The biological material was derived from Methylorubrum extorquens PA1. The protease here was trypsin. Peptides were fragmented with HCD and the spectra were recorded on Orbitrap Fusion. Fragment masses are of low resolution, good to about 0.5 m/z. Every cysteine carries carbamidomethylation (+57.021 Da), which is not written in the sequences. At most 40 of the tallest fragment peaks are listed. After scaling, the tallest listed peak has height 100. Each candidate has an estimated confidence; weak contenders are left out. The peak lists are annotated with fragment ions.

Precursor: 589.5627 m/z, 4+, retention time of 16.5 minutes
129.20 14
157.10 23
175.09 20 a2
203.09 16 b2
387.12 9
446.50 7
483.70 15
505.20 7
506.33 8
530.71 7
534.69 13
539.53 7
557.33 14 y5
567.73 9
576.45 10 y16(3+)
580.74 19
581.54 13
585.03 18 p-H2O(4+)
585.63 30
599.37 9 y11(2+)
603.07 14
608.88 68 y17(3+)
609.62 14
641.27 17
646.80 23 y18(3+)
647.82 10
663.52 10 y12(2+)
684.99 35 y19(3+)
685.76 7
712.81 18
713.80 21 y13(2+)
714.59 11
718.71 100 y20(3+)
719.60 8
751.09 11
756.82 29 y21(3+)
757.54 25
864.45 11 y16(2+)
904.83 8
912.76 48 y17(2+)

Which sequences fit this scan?
SDTNNPGDKTQTRAPSKPLTVK
P(correct): 0.99

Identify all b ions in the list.
b2.

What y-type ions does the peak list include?
y5, y11, y12, y13, y16, y17, y18, y19, y20 and y21.

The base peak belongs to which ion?
The ion at m/z 718.71 is y20(3+), corresponding to the last 20 residues (TNNPGDKTQTRAPSKPLTVK), charge 3+.